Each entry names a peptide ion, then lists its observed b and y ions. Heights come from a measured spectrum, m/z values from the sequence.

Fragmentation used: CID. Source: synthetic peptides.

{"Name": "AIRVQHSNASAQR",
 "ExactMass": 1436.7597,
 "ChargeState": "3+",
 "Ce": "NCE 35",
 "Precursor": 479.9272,
 "mass": [175.119, 185.128, 303.178, 341.230, 353.211, 367.183, 374.215, 396.727, 435.712, 440.298, 453.749, 461.247, 489.267, 532.284, 549.276, 568.357, 627.327, 632.331, 646.327, 705.415, 733.359],
 "height": [65, 16, 32, 81, 484, 48, 436, 1000, 194, 113, 419, 436, 387, 645, 48, 532, 81, 129, 693, 210, 436],
 "assignment": ["y(1)", "b(2)", "y(2)", "b(3)", "b(6)++", "y(7)++", "y(3)", "b(7)++", "y(8)++", "b(4)", "b(8)++", "y(4)", "b(9)++", "y(5)", "y(10)++", "b(5)", "y(11)++", "b(12)++", "y(6)", "b(6)", "y(7)"]}

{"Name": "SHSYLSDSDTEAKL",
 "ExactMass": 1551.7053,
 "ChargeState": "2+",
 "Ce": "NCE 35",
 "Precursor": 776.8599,
 "mass": [225.098, 260.197, 312.130, 331.234, 382.195, 395.672, 439.188, 460.277, 475.194, 483.225, 496.701, 539.767, 547.225, 561.324, 588.278, 611.747, 621.298, 647.265, 664.814, 675.310, 676.351, 711.313, 733.344, 763.383, 790.337, 877.369, 878.410, 965.442, 992.396, 1078.526, 1093.443, 1222.486, 1241.590, 1293.523],
 "height": [30, 210, 20, 210, 30, 20, 70, 120, 170, 20, 60, 100, 50, 440, 340, 50, 70, 180, 20, 220, 130, 520, 250, 510, 270, 70, 410, 980, 330, 470, 140, 520, 10, 1000],
 "assignment": ["b(2)", "y(2)", "b(3)", "y(3)", "y(7)++", "b(7)++", "b(8)++", "y(4)", "b(4)", "y(9)++", "b(9)++", "y(10)++", "b(10)++", "y(5)", "b(5)", "b(11)++", "y(11)++", "b(12)++", "y(12)++", "b(6)", "y(6)", "b(13)++", "y(13)++", "y(7)", "b(7)", "b(8)", "y(8)", "y(9)", "b(9)", "y(10)", "b(10)", "b(11)", "y(11)", "b(12)"]}

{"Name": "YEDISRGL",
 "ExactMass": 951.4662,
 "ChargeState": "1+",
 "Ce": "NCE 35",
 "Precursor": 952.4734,
 "mass": [293.113, 345.224, 408.140, 432.257, 521.224, 545.341, 608.256, 660.367, 764.357, 789.410, 821.379],
 "height": [20, 20, 140, 100, 20, 1000, 20, 480, 330, 10, 70],
 "assignment": ["b(2)", "y(3)", "b(3)", "y(4)", "b(4)", "y(5)", "b(5)", "y(6)", "b(6)", "y(7)", "b(7)"]}

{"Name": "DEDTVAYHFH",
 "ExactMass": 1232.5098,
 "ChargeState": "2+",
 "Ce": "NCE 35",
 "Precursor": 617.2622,
 "mass": [245.077, 303.145, 360.104, 387.190, 437.714, 440.204, 461.151, 466.193, 495.227, 539.727, 559.749, 560.220, 603.267, 631.257, 674.305, 773.373, 794.320, 874.421, 931.379, 989.448, 1078.448],
 "height": [100, 80, 120, 50, 80, 230, 250, 20, 290, 10, 180, 210, 360, 70, 1000, 340, 50, 210, 90, 190, 110],
 "assignment": ["b(2)", "y(2)", "b(3)", "y(6)++", "y(7)++", "y(3)", "b(4)", "b(8)++", "y(8)++", "b(9)++", "y(9)++", "b(5)", "y(4)", "b(6)", "y(5)", "y(6)", "b(7)", "y(7)", "b(8)", "y(8)", "b(9)"]}

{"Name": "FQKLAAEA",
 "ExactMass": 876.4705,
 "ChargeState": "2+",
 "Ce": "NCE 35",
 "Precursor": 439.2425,
 "mass": [219.098, 259.160, 276.134, 290.135, 330.197, 361.172, 365.708, 394.719, 404.229, 474.256, 517.313, 588.350, 602.351, 659.388, 730.409, 788.430],
 "height": [34, 68, 205, 45, 34, 45, 34, 500, 80, 34, 45, 91, 1000, 136, 68, 68],
 "assignment": ["y(2)", "b(4)++", "b(2)", "y(3)", "b(6)++", "y(4)", "y(7)++", "b(7)++", "b(3)", "y(5)", "b(4)", "b(5)", "y(6)", "b(6)", "y(7)", "b(7)"]}

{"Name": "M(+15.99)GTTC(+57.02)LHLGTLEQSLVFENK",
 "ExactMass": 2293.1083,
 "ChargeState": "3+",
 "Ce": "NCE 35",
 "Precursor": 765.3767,
 "mass": [261.156, 306.112, 375.213, 390.198, 407.159, 409.170, 418.729, 465.712, 482.759, 494.223, 537.267, 544.747, 547.280, 567.190, 601.289, 603.822, 636.335, 654.346, 665.810, 680.274, 682.856, 729.839, 739.398, 749.419, 773.355, 807.928, 817.333, 829.897, 836.451, 864.470, 879.432, 930.417, 944.485, 952.966, 964.510, 987.439, 995.009, 1017.487, 1045.533, 1074.044, 1088.486, 1093.552, 1201.570, 1206.636, 1307.684, 1330.613, 1364.706, 1477.790],
 "height": [158, 26, 13, 211, 26, 26, 26, 26, 53, 53, 1000, 145, 53, 26, 184, 53, 645, 39, 368, 118, 92, 619, 197, 395, 39, 145, 145, 184, 526, 171, 842, 66, 434, 342, 421, 66, 750, 408, 197, 250, 79, 355, 66, 105, 39, 79, 79, 26],
 "assignment": ["y(2)", "b(3)", "y(6)++", "y(3)", "b(4)", "b(7)++", "y(7)++", "b(8)++", "y(8)++", "b(9)++", "y(4)", "b(10)++", "y(9)++", "b(5)", "b(11)++", "y(10)++", "y(5)", "y(11)++", "b(12)++", "b(6)", "y(12)++", "b(13)++", "y(13)++", "y(6)", "b(14)++", "y(14)++", "b(7)", "b(15)++", "y(7)", "y(15)++", "b(16)++", "b(8)", "y(16)++", "b(17)++", "y(8)", "b(9)", "y(17)++", "b(18)++", "y(18)++", "y(19)++", "b(10)", "y(9)", "b(11)", "y(10)", "y(11)", "b(12)", "y(12)", "y(13)"]}

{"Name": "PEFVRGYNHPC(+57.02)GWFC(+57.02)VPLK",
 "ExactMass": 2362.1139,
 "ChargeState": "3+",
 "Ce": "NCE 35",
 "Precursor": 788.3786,
 "mass": [260.197, 315.174, 343.685, 357.250, 374.171, 456.318, 473.239, 482.238, 503.763, 550.767, 583.778, 599.294, 616.349, 629.341, 632.304, 679.309, 686.362, 700.834, 707.820, 757.855, 763.417, 800.859, 839.387, 849.425, 867.898, 874.394, 945.948, 949.496, 954.409, 963.468, 995.482, 1003.943, 1006.518, 1052.469, 1069.017, 1100.527, 1109.011, 1133.538, 1166.549, 1263.601],
 "height": [10, 30, 10, 240, 20, 30, 30, 40, 20, 80, 50, 30, 60, 40, 1000, 50, 20, 40, 60, 80, 100, 60, 10, 20, 30, 140, 60, 50, 210, 130, 100, 500, 230, 40, 40, 750, 160, 20, 80, 150],
 "assignment": ["y(2)", "b(5)++", "b(6)++", "y(3)", "b(3)", "y(4)", "b(4)", "b(8)++", "y(8)++", "b(9)++", "y(9)++", "b(10)++", "y(5)", "b(5)", "y(10)++", "b(11)++", "b(6)", "y(11)++", "b(12)++", "y(12)++", "y(6)", "b(13)++", "y(13)++", "b(7)", "y(14)++", "b(14)++", "y(15)++", "y(7)", "b(15)++", "b(8)", "y(16)++", "b(16)++", "y(8)", "b(17)++", "y(17)++", "b(9)", "b(18)++", "y(18)++", "y(9)", "y(10)"]}